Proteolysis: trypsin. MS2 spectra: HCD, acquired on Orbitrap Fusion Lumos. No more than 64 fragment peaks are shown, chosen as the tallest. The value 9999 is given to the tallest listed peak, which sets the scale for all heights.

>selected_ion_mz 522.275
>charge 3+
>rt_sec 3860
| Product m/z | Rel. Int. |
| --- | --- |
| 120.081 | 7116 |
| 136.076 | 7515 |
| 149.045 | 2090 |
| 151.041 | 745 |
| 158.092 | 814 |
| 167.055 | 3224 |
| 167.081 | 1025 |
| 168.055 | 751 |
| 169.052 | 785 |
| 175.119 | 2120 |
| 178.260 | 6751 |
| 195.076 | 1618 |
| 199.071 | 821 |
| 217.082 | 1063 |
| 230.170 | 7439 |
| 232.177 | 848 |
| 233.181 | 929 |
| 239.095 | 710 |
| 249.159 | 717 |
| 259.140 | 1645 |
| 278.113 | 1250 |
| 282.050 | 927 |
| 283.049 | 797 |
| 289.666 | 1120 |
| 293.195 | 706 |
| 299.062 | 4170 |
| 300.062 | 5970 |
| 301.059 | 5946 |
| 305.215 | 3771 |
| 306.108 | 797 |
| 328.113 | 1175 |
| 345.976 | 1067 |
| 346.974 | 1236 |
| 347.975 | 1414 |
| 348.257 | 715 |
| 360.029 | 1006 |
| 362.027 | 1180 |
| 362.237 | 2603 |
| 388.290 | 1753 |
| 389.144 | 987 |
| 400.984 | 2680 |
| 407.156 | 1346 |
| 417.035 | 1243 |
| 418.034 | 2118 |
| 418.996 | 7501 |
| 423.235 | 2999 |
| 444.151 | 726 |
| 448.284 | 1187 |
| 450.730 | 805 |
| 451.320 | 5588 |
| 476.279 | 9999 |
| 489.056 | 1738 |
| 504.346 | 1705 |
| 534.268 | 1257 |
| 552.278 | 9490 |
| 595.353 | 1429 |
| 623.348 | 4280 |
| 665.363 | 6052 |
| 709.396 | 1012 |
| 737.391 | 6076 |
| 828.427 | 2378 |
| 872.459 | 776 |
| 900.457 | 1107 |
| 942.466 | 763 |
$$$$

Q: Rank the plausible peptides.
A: [TMTpro]-GNFNYIEFTR
Probability correct: 0.99

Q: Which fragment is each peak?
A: 476.279 b2, 552.278 y4, 136.076 imm. Y, 120.081 imm. F, 737.391 b4, 665.363 y5, 623.348 b3, 305.215 intact tag, 423.235 y3, 362.237 b1, 828.427 y6, 175.119 y1, 259.140 y2-NH3, 595.353 a3, 534.268 y4-H2O, 278.113 int(NY), 448.284 a2, 900.457 b5, 709.396 a4, 158.092 y1-NH3, 872.459 a5, 942.466 y7

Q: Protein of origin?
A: Myosin regulatory light chain 12B (Myl12b, Q3THE2), residues 152 to 161 (shared; other genes: 3).

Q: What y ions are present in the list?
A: y1, y3, y4, y5, y6 and y7.

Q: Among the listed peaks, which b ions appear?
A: b1, b2, b3, b4 and b5.

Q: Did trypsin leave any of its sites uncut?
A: No, none.